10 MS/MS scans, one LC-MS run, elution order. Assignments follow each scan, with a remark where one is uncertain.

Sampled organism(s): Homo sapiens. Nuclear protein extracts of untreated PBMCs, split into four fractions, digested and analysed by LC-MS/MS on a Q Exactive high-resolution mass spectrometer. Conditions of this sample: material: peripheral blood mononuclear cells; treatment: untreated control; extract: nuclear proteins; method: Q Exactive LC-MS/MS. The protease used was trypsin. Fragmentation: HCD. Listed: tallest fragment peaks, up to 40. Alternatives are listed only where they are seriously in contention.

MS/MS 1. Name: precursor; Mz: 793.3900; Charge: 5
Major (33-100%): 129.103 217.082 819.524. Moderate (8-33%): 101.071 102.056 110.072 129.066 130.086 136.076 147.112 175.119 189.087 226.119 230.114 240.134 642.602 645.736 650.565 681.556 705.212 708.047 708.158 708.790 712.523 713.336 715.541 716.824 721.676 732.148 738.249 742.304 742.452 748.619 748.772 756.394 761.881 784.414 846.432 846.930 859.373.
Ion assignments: {"y1+": 147.11, "y14++": 846.93, "b2+": 217.08, "y1-H2O+": 129.10, "y1-NH3+": 130.09, "y13-H2O++": 756.39, "a2+": 189.09, "immonium Q": 101.07, "immonium E": 102.06, "immonium Y": 136.08}
Peptide call: SEIGEKQDTELQEKETPTQVYQKDKQ[Deamidated]DADRPLSK
Posterior probability: 0.15
Competing matches: SEIGEKQDTELQEKETPTQVYQ[Deamidated]KDKQDADRPLSK (confidence 0.15); SEIGEKQDTELQEKETPTQVYQKDKQDADRPLSK as its M+1 isotope (confidence 0.10); SEIGEKQDTELQ[Deamidated]EKETPTQVYQKDKQDADRPLSK (confidence 0.05)

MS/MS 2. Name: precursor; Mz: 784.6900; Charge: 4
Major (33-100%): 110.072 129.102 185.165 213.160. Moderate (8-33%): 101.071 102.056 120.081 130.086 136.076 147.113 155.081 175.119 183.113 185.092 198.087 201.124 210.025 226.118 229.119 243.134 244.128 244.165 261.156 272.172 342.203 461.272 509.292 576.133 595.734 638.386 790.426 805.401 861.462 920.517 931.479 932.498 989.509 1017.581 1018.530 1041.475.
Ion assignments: {"y1+": 147.11, "y2+": 261.16, "y4+": 461.27, "y7+": 790.43, "y8+": 861.46, "b2+": 213.16, "b3+": 342.20, "y1-H2O+": 129.10, "y1-NH3+": 130.09, "y2-NH3+": 244.13, "a2+": 185.17, "internal-TV-H2O": 183.11, "internal-TV": 201.12, "internal-EV": 229.12, "internal-IE": 243.13, "immonium Q": 101.07, "immonium E": 102.06, "immonium H": 110.07}
Peptide call: VIEVELAKHHVLKNDVLAHQATVETVNK as its M+1 isotope
Posterior probability: 0.90
Bonds covered: 7 of 27 | Residues the ladder does not order: V1-I2, V4-Q20, T22-E24, T25-V26

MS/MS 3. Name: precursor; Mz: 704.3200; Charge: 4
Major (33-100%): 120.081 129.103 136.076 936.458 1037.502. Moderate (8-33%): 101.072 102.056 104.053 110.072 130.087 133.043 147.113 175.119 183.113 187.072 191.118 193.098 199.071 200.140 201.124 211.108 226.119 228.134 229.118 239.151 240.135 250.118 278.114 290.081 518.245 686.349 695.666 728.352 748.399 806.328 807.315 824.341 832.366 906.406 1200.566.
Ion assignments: {"y1+": 147.11, "y7+": 748.40, "y9+": 936.46, "y10+": 1037.50, "y11+": 1200.57, "y15++": 832.37, "b6+": 824.34, "y1-H2O+": 129.10, "y1-NH3+": 130.09, "b2-H2O+": 239.15, "b2-NH3+": 240.14, "b4-NH3+": 518.25, "b6-H2O+": 806.33, "b6-NH3+": 807.32, "a1+": 101.07, "internal-EG": 187.07, "internal-EV-CO": 201.12, "internal-EV-H2O": 211.11, "internal-EV": 229.12, "internal-YN-CO": 250.12, "internal-YN": 278.11, "internal-C[Carbamidomethyl]E": 290.08, "immonium E": 102.06, "immonium M": 104.05, "immonium F": 120.08, "immonium C(cam)": 133.04, "immonium Y": 136.08}
Peptide call: QKFMC[Carbamidomethyl]EVQ[Deamidated]VEGYNYTGMGNSTNKK
Posterior probability: 0.60
Competing matches: QKFMC[Carbamidomethyl]EVQVEGYNYTGMGNSTNKK as its M+1 isotope (confidence 0.25); QKFMC[Carbamidomethyl]EVQVEGYN[Deamidated]YTGMGNSTNKK (confidence 0.05)

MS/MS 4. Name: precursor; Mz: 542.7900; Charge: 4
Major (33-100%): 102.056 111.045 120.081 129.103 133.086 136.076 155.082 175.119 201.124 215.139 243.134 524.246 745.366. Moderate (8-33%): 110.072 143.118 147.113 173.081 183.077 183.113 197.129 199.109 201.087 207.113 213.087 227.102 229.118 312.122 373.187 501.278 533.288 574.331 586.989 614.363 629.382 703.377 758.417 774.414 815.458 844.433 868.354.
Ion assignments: {"y1+": 147.11, "y5+": 574.33, "y6+": 703.38, "y7+": 774.41, "y14++": 758.42, "b2+": 183.08, "b3+": 312.12, "y1-H2O+": 129.10, "a2+": 155.08, "immonium E": 102.06}
Peptide call: [Gln->pyro-Glu]-QAEVELASRVKAEAEAAREK
Posterior probability: 0.90
Bonds covered: 7 of 19 | Residues the ladder does not order: Q1-A2, V4-L6, A7-E13, A16-E19

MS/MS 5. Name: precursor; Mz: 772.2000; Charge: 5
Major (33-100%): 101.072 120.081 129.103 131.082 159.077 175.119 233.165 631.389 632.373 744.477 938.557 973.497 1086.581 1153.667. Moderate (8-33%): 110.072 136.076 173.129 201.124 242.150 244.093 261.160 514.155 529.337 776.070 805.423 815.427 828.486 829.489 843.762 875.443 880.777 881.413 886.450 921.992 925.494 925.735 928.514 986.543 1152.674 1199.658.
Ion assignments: {"y1+": 175.12, "y6+": 631.39, "y7+": 744.48, "y9+": 938.56, "y16++": 921.99, "b2+": 159.08, "b9+": 973.50, "b10+": 1086.58, "b11+": 1199.66, "a2+": 131.08, "internal-TV-CO": 173.13, "internal-TV": 201.12, "internal-LQ": 242.15, "internal-QD": 244.09, "immonium Q": 101.07, "immonium H": 110.07, "immonium Y": 136.08}
Peptide call: SATVTRLEDLLQDAQ[Deamidated]DEKEQLNEYKGHLSGLAKR
Posterior probability: 0.30
Competing matches: SATVTRLEDLLQ[Deamidated]DAQDEKEQLNEYKGHLSGLAKR (confidence 0.20); SATVTRLEDLLQDAQDEKEQLNEYKGHLSGLAKR as its M+1 isotope (confidence 0.15); SATVTRLEDLLQDAQDEKEQLN[Deamidated]EYKGHLSGLAKR (confidence 0.10)

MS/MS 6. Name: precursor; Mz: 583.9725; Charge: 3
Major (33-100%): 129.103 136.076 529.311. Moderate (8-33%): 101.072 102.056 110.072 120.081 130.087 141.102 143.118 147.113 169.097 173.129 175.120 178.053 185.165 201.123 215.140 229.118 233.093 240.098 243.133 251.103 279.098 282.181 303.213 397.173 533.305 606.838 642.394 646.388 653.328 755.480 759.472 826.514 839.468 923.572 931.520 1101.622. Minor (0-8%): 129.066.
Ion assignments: {"y1+": 147.11, "y2+": 303.21, "y4+": 533.31, "y5+": 646.39, "y6+": 759.47, "y8+": 931.52, "y10+": 1101.62, "b2+": 279.10, "y1-H2O+": 129.10, "y1-NH3+": 130.09, "y11-NH3++": 606.84, "a2+": 251.10, "immonium Q": 101.07, "immonium E": 102.06, "immonium Y": 136.08}
Peptide call: YDLEQGLGDLLTERK
Posterior probability: 0.99
Bonds covered: 8 of 14 | Residues the ladder does not order: Y1-D2, L3-Q5, G6-L7, G8-D9, T12-E13

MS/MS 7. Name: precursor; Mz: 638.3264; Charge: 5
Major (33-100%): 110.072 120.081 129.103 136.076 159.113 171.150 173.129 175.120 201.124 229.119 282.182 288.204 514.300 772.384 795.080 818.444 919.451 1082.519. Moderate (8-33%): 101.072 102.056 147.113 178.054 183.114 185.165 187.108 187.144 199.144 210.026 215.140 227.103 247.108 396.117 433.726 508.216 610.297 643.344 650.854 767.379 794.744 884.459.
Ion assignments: {"y1+": 175.12, "y2+": 288.20, "y4+": 514.30, "y5+": 643.34, "y6+": 772.38, "y7+": 919.45, "y8+": 1082.52, "y9++": 610.30, "y20+++": 794.74, "b2+": 201.12, "b2-H2O+": 183.11, "b3-H2O+": 282.18, "a2+": 173.13, "internal-SV-CO": 159.11, "internal-VV-CO": 171.15, "internal-SV": 187.11, "internal-TL-CO": 187.14, "internal-VV": 199.14, "internal-TL": 215.14, "internal-EP": 227.10, "internal-VE": 229.12, "internal-PGTHD": 508.22, "immonium E": 102.06, "immonium H": 110.07, "immonium F": 120.08, "immonium Y": 136.08, "y20+++ 13C": 795.08}
Peptide call: LSVVEYDPGTHDLKTLSLHYFEEPELR
Posterior probability: 0.90
Bonds covered: 10 of 26 | Residues the ladder does not order: L1-S2, V3-D7, P8-L18, P24-E25

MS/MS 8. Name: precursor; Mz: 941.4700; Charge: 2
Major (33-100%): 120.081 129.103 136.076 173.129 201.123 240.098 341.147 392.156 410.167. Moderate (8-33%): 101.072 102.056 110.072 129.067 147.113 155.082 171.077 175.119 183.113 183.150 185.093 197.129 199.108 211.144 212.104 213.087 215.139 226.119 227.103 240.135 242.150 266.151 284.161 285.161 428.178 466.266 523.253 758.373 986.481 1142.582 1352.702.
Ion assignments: {"y1+": 147.11, "y4+": 466.27, "y6+": 758.37, "y8+": 986.48, "y10+": 1142.58, "b2+": 240.10, "b3+": 341.15, "b4+": 428.18, "y1-H2O+": 129.10, "y2-NH3+": 201.12, "b4-H2O+": 410.17, "b5-H2O+": 523.25, "a2+": 212.10, "internal-AG": 129.07, "internal-LQ": 242.15, "immonium Q": 101.07, "immonium E": 102.06, "immonium F": 120.08, "immonium Y": 136.08}
Peptide call: [Gln->pyro-Glu]-QQTSLQAGVLDYETFAK
Posterior probability: 0.99
Bonds covered: 8 of 16 | Residues the ladder does not order: Q1-Q2, L5-A7, G8-V9, L10-D11, Y12-E13, T14-A16

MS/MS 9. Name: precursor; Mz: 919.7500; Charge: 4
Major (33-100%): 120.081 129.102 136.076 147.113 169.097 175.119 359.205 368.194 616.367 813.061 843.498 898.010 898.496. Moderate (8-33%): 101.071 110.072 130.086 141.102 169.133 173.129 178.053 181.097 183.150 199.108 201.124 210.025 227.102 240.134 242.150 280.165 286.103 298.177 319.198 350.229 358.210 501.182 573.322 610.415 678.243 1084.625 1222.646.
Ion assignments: {"y1+": 147.11, "y3+": 319.20, "y6+": 616.37, "y9+": 843.50, "y11+": 1084.63, "y1-H2O+": 129.10, "y1-NH3+": 130.09, "y2-NH3+": 201.12, "b3-H2O+": 286.10, "internal-APA": 240.13, "internal-TPV-H2O": 280.17, "internal-TPV": 298.18, "internal-PAAQ": 368.19, "immonium Q": 101.07}
Peptide call: DSTPVIANVVSLASAPAAQPTVNSNSVLQGAVPTVTAK as its M+1 isotope
Posterior probability: 0.55

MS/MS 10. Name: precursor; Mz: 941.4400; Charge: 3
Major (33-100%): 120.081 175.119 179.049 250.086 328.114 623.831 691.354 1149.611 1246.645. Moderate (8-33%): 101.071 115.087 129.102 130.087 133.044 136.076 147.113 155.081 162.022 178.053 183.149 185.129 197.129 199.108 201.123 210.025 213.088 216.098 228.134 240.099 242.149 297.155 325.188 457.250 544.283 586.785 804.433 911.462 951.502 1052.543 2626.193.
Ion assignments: {"y1+": 175.12, "y4+": 457.25, "y5+": 544.28, "y6+": 691.35, "y7+": 804.43, "y8+": 951.50, "y9+": 1052.54, "y10+": 1149.61, "y11+": 1246.65, "y11++": 623.83, "b2+": 185.13, "internal-PT": 199.11, "internal-PD": 213.09, "internal-PDD": 328.11, "immonium F": 120.08, "immonium Y": 136.08}
Peptide call: IAEQ[Deamidated]DFSYFFPDDPPTFIFSPANR
Posterior probability: 0.45
Competing matches: IAEQDFSYFFPDDPPTFIFSPANR as its M+1 isotope (confidence 0.45)